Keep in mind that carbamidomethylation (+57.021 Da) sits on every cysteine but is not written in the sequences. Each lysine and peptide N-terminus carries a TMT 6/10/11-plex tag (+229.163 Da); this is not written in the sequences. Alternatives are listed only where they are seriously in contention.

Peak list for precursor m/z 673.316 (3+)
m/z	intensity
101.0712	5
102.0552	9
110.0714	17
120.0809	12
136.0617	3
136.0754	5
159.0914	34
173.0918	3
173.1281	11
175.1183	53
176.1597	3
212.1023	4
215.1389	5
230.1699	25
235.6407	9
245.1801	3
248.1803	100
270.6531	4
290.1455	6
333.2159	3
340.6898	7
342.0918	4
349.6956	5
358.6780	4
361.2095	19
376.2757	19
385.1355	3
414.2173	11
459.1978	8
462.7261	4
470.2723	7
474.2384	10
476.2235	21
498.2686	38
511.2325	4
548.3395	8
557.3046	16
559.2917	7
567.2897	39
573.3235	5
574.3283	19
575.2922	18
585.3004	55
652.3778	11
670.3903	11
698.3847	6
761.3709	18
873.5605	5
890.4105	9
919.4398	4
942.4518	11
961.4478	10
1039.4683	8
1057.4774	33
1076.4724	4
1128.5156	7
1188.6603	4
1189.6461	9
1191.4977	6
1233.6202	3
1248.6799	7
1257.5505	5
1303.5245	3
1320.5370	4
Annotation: 175.1183 y1, 290.1455 y2, 476.2235 y3, 575.2922 y4, 761.3709 y5, 890.4105 y6, 961.4478 y7, 1076.4724 y8, 1191.4977 y9, 1320.5370 y10, 361.2095 b1, 498.2686 b2, 585.3004 b3, 698.3847 b4, 349.6956 b4 2+, 414.2173 b5 2+, 942.4518 b6, 1057.4774 b7, 1128.5156 b8, 1257.5505 b9, 459.1978 y3-NH3, 1303.5245 y10-NH3, 567.2897 b3-H2O, 340.6898 b4-H2O 2+, 462.7261 b6-H2O 2+, 1039.4683 b7-H2O, 333.2159 a1, 470.2723 a2, 557.3046 a3, 670.3903 a4, 102.0552 immonium E, 110.0714 immonium H, 159.0914 immonium W, 230.1699 intact tag
ID: MHSLEDDAEWVWDR
Est. probability: 0.99
PTMs: only the fixed ones
Bond coverage: 13 of 13
Species: Nematostella vectensis
Neutral mass: 2016.926 Da

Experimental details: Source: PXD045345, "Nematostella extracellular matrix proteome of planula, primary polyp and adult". Material from Nematostella vectensis was analysed. Conditions of this sample: material: decellularized mesoglea (extracellular matrix). Proteins were cut into peptides with trypsin. Source instrument: Q Exactive.